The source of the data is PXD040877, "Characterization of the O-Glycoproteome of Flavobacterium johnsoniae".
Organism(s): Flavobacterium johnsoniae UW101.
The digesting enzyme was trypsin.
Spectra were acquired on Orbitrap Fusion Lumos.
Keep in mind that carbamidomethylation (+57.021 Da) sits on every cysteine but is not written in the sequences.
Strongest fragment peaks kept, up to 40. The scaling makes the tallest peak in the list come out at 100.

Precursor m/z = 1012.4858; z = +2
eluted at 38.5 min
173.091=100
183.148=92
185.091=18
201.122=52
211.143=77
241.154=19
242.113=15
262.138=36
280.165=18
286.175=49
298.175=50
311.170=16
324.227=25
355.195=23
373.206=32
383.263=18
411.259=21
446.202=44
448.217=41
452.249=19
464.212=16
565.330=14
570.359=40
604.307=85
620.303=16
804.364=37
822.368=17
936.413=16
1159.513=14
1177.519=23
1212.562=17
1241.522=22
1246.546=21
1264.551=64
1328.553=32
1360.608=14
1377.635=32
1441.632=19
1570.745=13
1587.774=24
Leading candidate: TALSPIISGTM[+15.9949]NW[+31.9898]GVWDK, probability 90%
Modified residues: oxidation on M11 and dioxidation on W13
Explained intensity: 80%
Bonds covered: 11 of 17
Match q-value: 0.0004
Source protein: Aldo/keto reductase (Fjoh_0714, A5FM22)
Residues: 4-21
Protein's organism: Flavobacterium johnsoniae
Measured neutral mass: 2022.957 Da
Order not fixed by the main ion series: T1-A2, P5-I6, G9-M11, G14-V15, D17-K18
Annotation:
ion	m/z
b_2	173.091
int PI-CO	183.148
int SP	185.091
int LS	201.122
int PI	211.143
y_2	262.138
int LSP-H2O	280.165
b_3	286.175
int LSP	298.175
int PII	324.227
b_4-H2O	355.195
b_4	373.206
int LSPI	411.259
y_3	448.217
b_5-H2O	452.249
b_6-H2O	565.330
y_5	604.307
y_6-H2O	804.364
y_6	822.368
y_7	936.413
y_10-CH4SO	1177.519
y_10	1241.522
y_11-CH4SO	1264.551
y_11	1328.553
y_12-CH4SO	1377.635
y_12	1441.632
y_14-CH4SO	1587.774